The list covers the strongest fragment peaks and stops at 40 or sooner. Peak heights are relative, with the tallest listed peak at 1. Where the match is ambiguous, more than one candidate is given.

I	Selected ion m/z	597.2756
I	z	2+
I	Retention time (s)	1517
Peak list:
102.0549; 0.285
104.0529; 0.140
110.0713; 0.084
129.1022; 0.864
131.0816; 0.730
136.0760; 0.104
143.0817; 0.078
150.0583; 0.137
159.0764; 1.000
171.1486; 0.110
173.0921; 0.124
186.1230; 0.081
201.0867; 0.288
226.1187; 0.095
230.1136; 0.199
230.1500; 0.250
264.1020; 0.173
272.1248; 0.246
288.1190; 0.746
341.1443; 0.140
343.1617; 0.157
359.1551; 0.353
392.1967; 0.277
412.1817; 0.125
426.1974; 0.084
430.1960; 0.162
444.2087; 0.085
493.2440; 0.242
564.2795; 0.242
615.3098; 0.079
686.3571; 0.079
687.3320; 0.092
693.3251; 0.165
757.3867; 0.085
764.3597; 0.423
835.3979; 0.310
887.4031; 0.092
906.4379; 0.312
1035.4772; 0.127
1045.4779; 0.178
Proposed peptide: SAEAAAEATKNM
Certainty: 99%
Also possible: none
Mods: none | Molecular formula: C47H80N14O20S | Calculated monoisotopic mass: 1192.5394 Da | Bond coverage: 10 of 11 | Protein match: Triokinase/FMN cyclase (TKFC, Q3LXA3) | Location: 526-537 | Taxon: Homo sapiens
Fragment ions: 150.0583 is y1, 264.1020 is y2, 392.1967 is y3, 493.2440 is y4, 564.2795 is y5, 693.3251 is y6, 764.3597 is y7, 835.3979 is y8, 906.4379 is y9, 1035.4772 is y10, 159.0764 is b2, 288.1190 is b3, 359.1551 is b4, 430.1960 is b5, 341.1443 is b4-H2O, 412.1817 is b5-H2O, 131.0816 is a2, 143.0817 is internal AA, 173.0921 is internal AT, 201.0867 is internal AE, 230.1500 is internal TK, 272.1248 is internal AEA, 343.1617 is internal AEAA, 102.0549 is imm. E, 104.0529 is imm. M

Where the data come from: The analysed material came from Homo sapiens. The peptide ions were fragmented by HCD.